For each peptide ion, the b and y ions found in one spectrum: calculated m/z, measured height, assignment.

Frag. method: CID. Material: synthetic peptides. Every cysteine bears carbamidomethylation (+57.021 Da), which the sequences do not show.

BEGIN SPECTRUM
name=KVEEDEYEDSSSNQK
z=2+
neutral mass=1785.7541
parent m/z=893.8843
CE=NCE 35
m/z | Abundance | Annotation
---: | ---: | ---:
275.171 | 20 | y2
357.213 | 62 | b3
383.172 | 10 | y7++
389.214 | 64 | y3
447.198 | 3 | b7++
476.246 | 122 | y4
486.256 | 85 | b4
529.225 | 15 | y9++
563.278 | 145 | y5
569.233 | 6 | b9++
601.283 | 333 | b5
612.749 | 11 | b10++
650.310 | 931 | y6
651.260 | 78 | y11++
656.265 | 2 | b11++
715.781 | 9 | y12++
730.325 | 222 | b6
756.802 | 14 | b13++
765.337 | 555 | y7
780.303 | 13 | y13++
820.832 | 113 | b14++
829.837 | 87 | y14++
894.380 | 6 | y8
1022.431 | 363 | b8
1057.443 | 696 | y9
1137.458 | 999 | b9
1186.486 | 667 | y10
1224.490 | 180 | b10
1301.513 | 456 | y11
1311.522 | 137 | b11
1398.554 | 115 | b12
1430.555 | 333 | y12
1512.597 | 151 | b13
1559.598 | 637 | y13
1640.656 | 147 | b14
1658.666 | 339 | y14
END SPECTRUM

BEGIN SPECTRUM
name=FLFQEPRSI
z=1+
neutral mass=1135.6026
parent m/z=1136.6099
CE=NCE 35
m/z | Abundance | Annotation
---: | ---: | ---:
375.235 | 6 | y3
408.228 | 25 | b3
472.288 | 999 | y4
536.287 | 20 | b4
601.330 | 27 | y5
665.329 | 75 | b5
729.389 | 39 | y6
762.382 | 5 | b6
876.457 | 97 | y7
918.483 | 317 | b7
989.541 | 37 | y8
1005.515 | 103 | b8
END SPECTRUM

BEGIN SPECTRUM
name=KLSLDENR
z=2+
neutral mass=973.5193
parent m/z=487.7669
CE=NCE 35
m/z | Abundance | Annotation
---: | ---: | ---:
175.119 | 23 | y1
242.186 | 87 | b2
267.119 | 1 | y4++
289.162 | 108 | y2
323.661 | 4 | y5++
329.218 | 22 | b3
367.177 | 4 | y6++
418.204 | 217 | y3
423.719 | 21 | y7++
442.302 | 34 | b4
533.231 | 158 | y4
557.329 | 121 | b5
646.315 | 128 | y5
686.372 | 65 | b6
733.348 | 999 | y6
800.415 | 16 | b7
846.432 | 610 | y7
END SPECTRUM

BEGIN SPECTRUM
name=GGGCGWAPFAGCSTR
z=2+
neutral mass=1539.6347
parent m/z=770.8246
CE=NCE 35
m/z | Abundance | Annotation
---: | ---: | ---:
276.167 | 10 | y2
332.102 | 13 | b4
363.199 | 20 | y3
389.124 | 12 | b5
448.208 | 6 | y8++
483.727 | 11 | y9++
523.229 | 27 | y4
575.203 | 127 | b6
580.251 | 121 | y5
605.277 | 7 | y11++
646.240 | 273 | b7
651.288 | 82 | y6
685.292 | 17 | y12++
713.803 | 31 | y13++
742.314 | 33 | y14++
743.293 | 54 | b8
798.356 | 24 | y7
890.361 | 45 | b9
895.409 | 999 | y8
961.398 | 65 | b10
966.446 | 471 | y9
1018.420 | 12 | b11
1152.526 | 47 | y10
1178.451 | 27 | b12
1209.547 | 47 | y11
1265.483 | 14 | b13
1366.530 | 9 | b14
END SPECTRUM

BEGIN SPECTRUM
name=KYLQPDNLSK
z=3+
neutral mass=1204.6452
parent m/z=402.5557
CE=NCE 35
m/z | Abundance | Annotation
---: | ---: | ---:
147.113 | 22 | y1
174.118 | 3 | y3++
203.128 | 4 | b3++
231.140 | 25 | y4++
234.145 | 56 | y2
267.158 | 999 | b4++
292.166 | 29 | b2
315.684 | 28 | b5++
337.179 | 938 | y6++
347.229 | 46 | y3
373.198 | 104 | b6++
405.250 | 38 | b3
430.219 | 45 | b7++
457.751 | 8 | y8++
461.272 | 151 | y4
486.761 | 74 | b8++
530.277 | 62 | b9++
533.308 | 403 | b4
539.282 | 47 | y9++
576.299 | 68 | y5
630.361 | 3 | b5
673.352 | 879 | y6
745.388 | 5 | b6
801.410 | 1 | y7
859.431 | 2 | b7
END SPECTRUM

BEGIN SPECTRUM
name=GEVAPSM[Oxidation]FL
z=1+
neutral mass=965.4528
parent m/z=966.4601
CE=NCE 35
m/z | Abundance | Annotation
---: | ---: | ---:
279.170 | 1 | y2
286.140 | 1 | b3
357.177 | 2 | b4
426.206 | 27 | y3
454.230 | 5 | b5
513.238 | 13 | y4
541.262 | 4 | b6
610.291 | 999 | y5
681.328 | 259 | y6
688.297 | 83 | b7
780.396 | 70 | y7
835.365 | 185 | b8
909.439 | 1 | y8
END SPECTRUM

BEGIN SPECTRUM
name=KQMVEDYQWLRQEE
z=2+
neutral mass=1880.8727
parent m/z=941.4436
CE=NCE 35
m/z | Abundance | Annotation
---: | ---: | ---:
277.103 | 2 | y2
388.201 | 47 | b3
405.162 | 20 | y3
487.270 | 59 | b4
561.263 | 391 | y4
576.278 | 3 | y8++
616.312 | 78 | b5
661.316 | 4 | b10++
674.347 | 267 | y5
698.312 | 7 | y10++
731.339 | 472 | b6
739.366 | 117 | b11++
747.847 | 26 | y11++
803.396 | 114 | b12++
813.367 | 14 | y12++
860.426 | 479 | y6
867.917 | 760 | b13++
877.396 | 177 | y13++
894.403 | 98 | b7
988.485 | 222 | y7
1022.461 | 157 | b8
1151.548 | 999 | y8
1208.541 | 109 | b9
1266.575 | 351 | y9
1321.625 | 205 | b10
1395.618 | 382 | y10
1477.726 | 110 | b11
1494.686 | 234 | y11
1605.784 | 10 | b12
1625.726 | 341 | y12
1734.827 | 2 | b13
1753.785 | 65 | y13
END SPECTRUM

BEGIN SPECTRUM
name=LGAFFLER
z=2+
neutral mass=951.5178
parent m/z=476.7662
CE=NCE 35
m/z | Abundance | Annotation
---: | ---: | ---:
171.113 | 236 | b2
175.119 | 50 | y1
242.150 | 257 | b3
282.661 | 5 | y4++
304.162 | 161 | y2
356.195 | 27 | y5++
389.218 | 247 | b4
391.713 | 122 | y6++
417.246 | 411 | y3
420.224 | 21 | y7++
536.287 | 199 | b5
564.314 | 999 | y4
649.371 | 113 | b6
711.382 | 697 | y5
778.413 | 72 | b7
782.420 | 547 | y6
839.441 | 378 | y7
END SPECTRUM

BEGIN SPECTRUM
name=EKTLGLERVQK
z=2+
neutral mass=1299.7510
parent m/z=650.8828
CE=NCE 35
m/z | Abundance | Annotation
---: | ---: | ---:
258.145 | 100 | b2
265.153 | 6 | b5++
275.171 | 21 | y2
330.195 | 1 | y5++
359.193 | 63 | b3
374.240 | 30 | y3
386.216 | 7 | b7++
464.267 | 15 | b8++
472.277 | 68 | b4
513.801 | 105 | b9++
522.314 | 141 | y9++
529.298 | 15 | b5
530.341 | 178 | y4
577.830 | 285 | b10++
586.362 | 364 | y10++
642.382 | 999 | b6
659.383 | 85 | y5
771.425 | 26 | b7
772.468 | 98 | y6
829.489 | 361 | y7
927.526 | 42 | b8
942.573 | 177 | y8
1026.594 | 122 | b9
1043.621 | 231 | y9
1154.653 | 77 | b10
1171.716 | 2 | y10
END SPECTRUM

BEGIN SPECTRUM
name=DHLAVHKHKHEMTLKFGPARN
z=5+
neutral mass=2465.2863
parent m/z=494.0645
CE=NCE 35
m/z | Abundance | Annotation
---: | ---: | ---:
145.085 | 1 | y2++
219.111 | 17 | b4++
225.119 | 132 | b6+++
229.130 | 411 | y4++
253.093 | 999 | b2
257.640 | 88 | y5++
289.162 | 49 | y2
313.503 | 35 | b8+++
331.174 | 245 | y6++
335.194 | 88 | y9+++
337.174 | 120 | b6++
356.202 | 110 | b9+++
360.199 | 174 | y3
366.177 | 527 | b3
395.222 | 173 | y7++
401.222 | 253 | b7++
401.888 | 382 | b10+++
421.889 | 36 | y11+++
437.214 | 518 | b4
451.764 | 315 | y8++
457.252 | 894 | y4
469.751 | 339 | b8++
488.582 | 25 | b12+++
502.288 | 351 | y9++
510.273 | 203 | y13+++
514.273 | 759 | y5
522.265 | 303 | b13+++
533.799 | 652 | b9++
536.283 | 466 | b5
567.808 | 673 | y10++
598.658 | 544 | y15+++
602.658 | 397 | b15+++
632.329 | 616 | y11++
644.344 | 477 | y16+++
651.681 | 68 | b16+++
661.342 | 659 | y6
666.850 | 150 | b11++
670.688 | 189 | b17+++
677.367 | 143 | y17+++
700.859 | 264 | y12++
703.039 | 60 | b18+++
726.718 | 32 | b19+++
732.370 | 60 | b12++
738.741 | 28 | y19+++
764.906 | 81 | y13++
778.752 | 48 | b20+++
784.427 | 49 | y20+++
789.437 | 85 | y7
801.437 | 52 | b7
833.436 | 65 | y14++
839.436 | 279 | b14++
897.483 | 4 | y15++
902.521 | 19 | y8
903.483 | 24 | b15++
938.495 | 3 | b8
1003.568 | 14 | y9
1005.528 | 31 | b17++
1015.547 | 3 | y17++
1054.055 | 1 | b18++
1066.590 | 4 | b9
1107.607 | 1 | y19++
1134.609 | 14 | y10
1263.651 | 2 | y11
END SPECTRUM

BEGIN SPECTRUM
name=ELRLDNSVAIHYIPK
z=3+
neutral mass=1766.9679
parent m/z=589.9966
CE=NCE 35
m/z | Abundance | Annotation
---: | ---: | ---:
179.128 | 1 | y3++
200.121 | 1 | b3++
243.134 | 7 | b2
244.166 | 178 | y2
314.177 | 15 | b5++
329.190 | 94 | y5++
357.250 | 69 | y3
371.198 | 10 | b6++
385.732 | 105 | y6++
399.235 | 12 | b3
421.250 | 126 | y7++
464.248 | 23 | b8++
470.784 | 122 | y8++
499.767 | 70 | b9++
520.313 | 115 | y4
556.309 | 45 | b10++
571.322 | 137 | y10++
624.838 | 163 | b11++
627.346 | 80 | b5
657.372 | 172 | y5
685.377 | 19 | y12++
706.370 | 999 | b12++
741.389 | 51 | b6
762.912 | 919 | b13++
770.456 | 233 | y6
811.438 | 49 | b14++
828.421 | 215 | b7
841.493 | 317 | y7
927.489 | 74 | b8
940.561 | 33 | y8
998.527 | 110 | b9
1027.594 | 6 | y9
1111.611 | 63 | b10
END SPECTRUM

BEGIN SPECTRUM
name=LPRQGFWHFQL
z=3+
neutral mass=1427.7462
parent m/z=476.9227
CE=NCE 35
m/z | Abundance | Annotation
---: | ---: | ---:
184.126 | 1 | b3++
211.144 | 3 | b2
248.156 | 5 | b4++
260.160 | 9 | y2
276.666 | 11 | b5++
350.200 | 67 | b6++
365.687 | 7 | y5++
407.229 | 11 | y3
439.221 | 52 | y6++
443.240 | 7 | b7++
467.732 | 56 | y7++
495.304 | 4 | b4
511.770 | 84 | b8++
531.761 | 2 | y8++
544.288 | 7 | y4
552.325 | 10 | b5
585.304 | 105 | b9++
609.812 | 26 | y9++
649.333 | 999 | b10++
658.338 | 296 | y10++
699.394 | 5 | b6
730.367 | 50 | y5
877.436 | 2 | y6
885.473 | 1 | b7
934.457 | 1 | y7
1022.532 | 1 | b8
1169.600 | 1 | b9
END SPECTRUM

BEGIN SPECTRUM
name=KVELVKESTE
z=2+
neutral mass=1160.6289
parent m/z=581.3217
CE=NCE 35
m/z | Abundance | Annotation
---: | ---: | ---:
228.171 | 82 | b2
249.108 | 89 | y2
285.186 | 1 | b5++
297.142 | 3 | y5++
336.140 | 34 | y3
357.213 | 110 | b3
403.219 | 2 | y7++
413.755 | 16 | b7++
457.271 | 18 | b8++
465.183 | 46 | y4
470.297 | 174 | b4
507.795 | 114 | b9++
517.274 | 106 | y9++
569.366 | 527 | b5
593.278 | 507 | y5
692.346 | 420 | y6
697.461 | 137 | b6
805.430 | 401 | y7
826.503 | 132 | b7
913.535 | 143 | b8
934.473 | 999 | y8
1014.583 | 47 | b9
1033.541 | 683 | y9
END SPECTRUM

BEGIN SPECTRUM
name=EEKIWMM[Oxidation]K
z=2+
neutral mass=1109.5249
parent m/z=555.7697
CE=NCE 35
m/z | Abundance | Annotation
---: | ---: | ---:
259.092 | 27 | b2
294.148 | 106 | y2
362.680 | 10 | y5++
387.187 | 39 | b3
409.199 | 5 | b6++
425.189 | 192 | y3
426.727 | 428 | y6++
482.717 | 779 | b7++
491.248 | 481 | y7++
500.271 | 115 | b4
611.268 | 999 | y4
686.351 | 39 | b5
724.352 | 459 | y5
817.391 | 25 | b6
852.447 | 132 | y6
964.427 | 85 | b7
981.490 | 2 | y7
END SPECTRUM